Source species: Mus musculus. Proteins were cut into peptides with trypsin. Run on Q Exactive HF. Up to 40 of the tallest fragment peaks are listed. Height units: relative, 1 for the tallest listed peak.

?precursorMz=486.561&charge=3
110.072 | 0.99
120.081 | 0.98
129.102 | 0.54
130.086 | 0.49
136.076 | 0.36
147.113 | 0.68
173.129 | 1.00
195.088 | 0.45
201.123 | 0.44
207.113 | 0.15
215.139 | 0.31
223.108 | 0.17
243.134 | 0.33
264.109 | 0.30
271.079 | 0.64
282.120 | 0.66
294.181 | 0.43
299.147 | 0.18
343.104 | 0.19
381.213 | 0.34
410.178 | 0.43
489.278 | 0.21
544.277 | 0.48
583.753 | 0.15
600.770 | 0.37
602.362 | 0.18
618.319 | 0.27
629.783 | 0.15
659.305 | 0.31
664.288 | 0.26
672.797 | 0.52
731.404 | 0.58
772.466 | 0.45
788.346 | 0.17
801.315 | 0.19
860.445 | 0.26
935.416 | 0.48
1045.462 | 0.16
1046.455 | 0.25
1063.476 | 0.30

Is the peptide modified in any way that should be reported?
Negative.

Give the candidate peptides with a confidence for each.
LSGHQFEDYSFK
Match confidence: 99%

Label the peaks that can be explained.
147.113 (y1) | 294.181 (y2) | 381.213 (y3) | 544.277 (y4) | 659.305 (y5) | 788.346 (y6) | 935.416 (y7) | 1063.476 (y8) | 600.770 (y9(2+)) | 672.797 (y11(2+)) | 201.123 (b2) | 129.102 (y1-H2O) | 130.086 (y1-NH3) | 1045.462 (y8-H2O) | 1046.455 (y8-NH3) | 664.288 (y11-NH3(2+)) | 173.129 (a2) | 195.088 (int GH) | 264.109 (int SGH-H2O) | 282.120 (int SGH) | 410.178 (int SGHQ) | 110.072 (Imm-H) | 120.081 (Imm-F) | 136.076 (Imm-Y)

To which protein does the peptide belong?
Insulin-like growth factor 2 mRNA-binding protein 2 (Igf2bp2, Q5SF07), residues 140 to 151.

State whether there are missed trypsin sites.
No missed cleavages.